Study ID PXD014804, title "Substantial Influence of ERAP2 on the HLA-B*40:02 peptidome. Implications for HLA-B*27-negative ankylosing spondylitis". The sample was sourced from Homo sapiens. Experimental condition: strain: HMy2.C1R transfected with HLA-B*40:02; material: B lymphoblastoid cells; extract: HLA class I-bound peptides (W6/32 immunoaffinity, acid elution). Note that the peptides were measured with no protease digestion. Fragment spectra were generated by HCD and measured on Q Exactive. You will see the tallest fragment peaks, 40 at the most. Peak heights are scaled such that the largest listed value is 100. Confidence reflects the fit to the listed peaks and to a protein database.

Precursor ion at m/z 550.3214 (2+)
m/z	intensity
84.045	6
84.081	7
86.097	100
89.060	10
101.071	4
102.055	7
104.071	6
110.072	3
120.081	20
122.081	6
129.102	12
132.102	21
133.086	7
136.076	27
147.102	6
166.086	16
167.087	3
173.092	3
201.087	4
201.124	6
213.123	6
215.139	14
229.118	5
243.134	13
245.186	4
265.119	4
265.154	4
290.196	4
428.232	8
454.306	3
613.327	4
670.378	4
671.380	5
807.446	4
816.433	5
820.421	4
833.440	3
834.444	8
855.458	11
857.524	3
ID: LEKQIQDLL, fair
Annotated peaks:
immonium E-18 84.045
immonium K-17 84.081
immonium L/I 86.097
immonium Q 101.071
immonium E 102.055
y1 132.102
int(DL-28) 201.124
a2 215.139
int(DL) 229.118
b2 243.134
y2 245.186
b7(2+) 428.232
b7 855.458